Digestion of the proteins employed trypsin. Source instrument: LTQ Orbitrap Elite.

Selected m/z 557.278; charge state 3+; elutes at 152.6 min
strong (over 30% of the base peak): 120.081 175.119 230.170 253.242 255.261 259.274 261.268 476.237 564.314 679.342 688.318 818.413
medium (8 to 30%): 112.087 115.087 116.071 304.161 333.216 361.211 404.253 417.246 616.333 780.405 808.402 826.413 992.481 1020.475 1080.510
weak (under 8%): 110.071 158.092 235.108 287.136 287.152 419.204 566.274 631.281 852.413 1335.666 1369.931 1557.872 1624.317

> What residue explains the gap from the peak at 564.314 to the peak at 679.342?
The gap amounts to 115.028; the matching residue is aspartate (D) at residue mass 115.027.

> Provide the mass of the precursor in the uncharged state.
Mass (neutral) 1668.812 Da, computed as (m/z − 1.00728) × 3.

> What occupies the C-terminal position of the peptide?
Arginine (R).

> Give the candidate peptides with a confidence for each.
{"(tmt)-MDPDFRDFLER": 0.99}

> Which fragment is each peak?
112.09 (imm(R-NH3)), 120.08 (imm(F)), 158.09 (y1-NH3), 175.12 (y1), 230.17 (intact tag), 287.14 (y2-NH3), 304.16 (y2), 333.22 (a1), 361.21 (b1), 417.25 (y3), 419.20 (internal DFR), 476.24 (b2), 564.31 (y4), 566.27 (internal FRDF), 631.28 (internal PDFRD), 679.34 (y5), 688.32 (b4), 818.41 (y6-NH3), 1080.51 (y8-NH3)

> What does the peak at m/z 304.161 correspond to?
For m/z 304.161, the assignment is y2: the last 2 residues (ER), charge 1+.

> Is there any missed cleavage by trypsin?
No cut occurred after R6, so the count is 1.